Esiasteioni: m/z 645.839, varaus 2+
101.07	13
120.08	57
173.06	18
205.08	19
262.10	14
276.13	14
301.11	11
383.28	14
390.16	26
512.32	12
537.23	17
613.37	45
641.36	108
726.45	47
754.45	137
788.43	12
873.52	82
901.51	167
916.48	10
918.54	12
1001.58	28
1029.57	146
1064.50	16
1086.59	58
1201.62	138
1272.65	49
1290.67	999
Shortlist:
  ILREELFQGDA (99%)
Mods: none
Molecular formula: C57H91N15O19
Monoisotopic mass: 1289.6616 Da
Explained intensity: 96%
Bonds covered: 9 of 10
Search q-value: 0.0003
Organism: Homo sapiens
Precursor neutral mass: 1289.663 Da
Residues the ladder does not order: none
Fragment matches:
205.08,y2
262.10,y3
390.16,y4
537.23,y5
1064.50,y9
383.28,b3
512.32,b4
641.36,b5
754.45,b6
901.51,b7
1029.57,b8
1086.59,b9
1201.62,b10
613.37,a5
726.45,a6
873.52,a7
1001.58,a8
1290.67,prec
173.06,int GD
276.13,int FQ
301.11,int QGD
101.07,immonium Q
120.08,immonium F

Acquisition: Species sampled: Homo sapiens. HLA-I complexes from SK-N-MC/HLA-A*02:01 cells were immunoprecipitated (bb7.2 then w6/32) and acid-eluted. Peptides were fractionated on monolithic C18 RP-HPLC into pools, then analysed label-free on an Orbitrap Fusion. Recorded for this sample: run type: fraction series; strain: SK-N-MC expressing HLA-A*02:01; material: cells; health: Ewing sarcoma; treatment: untreated; extract: HLA class I peptides (bb7.2 immunoprecipitation); fraction: 1. The spectra come from peptides that were not subjected to protease digestion. The mass spectrometer used for acquisition was Orbitrap Fusion.